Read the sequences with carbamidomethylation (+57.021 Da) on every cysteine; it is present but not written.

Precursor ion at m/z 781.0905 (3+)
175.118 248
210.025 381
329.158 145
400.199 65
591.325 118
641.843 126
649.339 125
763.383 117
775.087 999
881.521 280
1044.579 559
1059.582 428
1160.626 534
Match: ARLNELLAYHTGQDLETIKR [probable]
Calculated mass: 2340.2550 Da | Error: -2.3 ppm | Cleavages seen: 5 of 19 | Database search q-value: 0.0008 | From protein: ATP-dependent Clp protease proteolytic subunit (clpP, Q88KJ0) | Residues: 164-183 | Taxon: Pseudomonas putida | Precursor neutral mass: 2340.250 Da | Order taken from the database: A1-A8, G12-K19
Annotation: p-H2O^3+ at 775.087; b9 at 1044.579; y10 at 1160.626; y9 at 1059.582; b8 at 881.521; y1 at 175.118; b11^2+ at 641.843; y11^2+ at 649.339; b10^2+ at 591.325

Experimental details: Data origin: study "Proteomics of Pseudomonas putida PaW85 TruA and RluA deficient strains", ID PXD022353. Species sampled: Pseudomonas putida KT2440. Sample details: strain: PaW85 (KT2440 isogenic); material: whole cells; genotype: wild type; medium: M9 glucose + casamino acids; time: mid-log phase. The digesting enzyme was trypsin. Instrument: LTQ Orbitrap XL.